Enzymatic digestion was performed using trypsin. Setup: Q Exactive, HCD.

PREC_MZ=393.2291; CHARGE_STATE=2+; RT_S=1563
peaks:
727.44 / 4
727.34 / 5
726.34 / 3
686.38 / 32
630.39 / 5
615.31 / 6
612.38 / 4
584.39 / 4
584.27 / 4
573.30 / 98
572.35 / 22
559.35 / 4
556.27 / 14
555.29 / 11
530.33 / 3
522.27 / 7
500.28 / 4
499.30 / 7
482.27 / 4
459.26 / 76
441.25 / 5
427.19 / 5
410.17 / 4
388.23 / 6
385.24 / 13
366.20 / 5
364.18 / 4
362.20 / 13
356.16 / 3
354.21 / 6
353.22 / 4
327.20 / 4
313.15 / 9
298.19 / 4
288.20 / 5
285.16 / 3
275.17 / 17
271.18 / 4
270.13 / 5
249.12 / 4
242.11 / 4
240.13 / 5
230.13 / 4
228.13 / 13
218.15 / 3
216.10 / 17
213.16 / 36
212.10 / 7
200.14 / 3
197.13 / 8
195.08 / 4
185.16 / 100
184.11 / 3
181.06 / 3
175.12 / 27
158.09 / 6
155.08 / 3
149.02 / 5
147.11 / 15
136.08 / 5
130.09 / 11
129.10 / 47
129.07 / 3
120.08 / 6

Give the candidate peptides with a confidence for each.
VLNPSGAK (secure, 99%)

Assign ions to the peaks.
129.07  int(GA)
129.10  y1-H2O
130.09  y1-NH3
147.11  y1
184.11  int(NP-CO)
185.16  a2
200.14  y2-H2O
212.10  int(NP)
213.16  b2
216.10  int(SGA)
218.15  y2
228.13  int(LN)
230.13  y5++
242.11  int(PSG)
275.17  y3
313.15  int(PSGA)
327.20  b3
356.16  int(NPSG)
362.20  y4
441.25  y5-H2O
459.26  y5
555.29  y6-H2O
556.27  y6-NH3
573.30  y6
686.38  y7

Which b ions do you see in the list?
b2 and b3.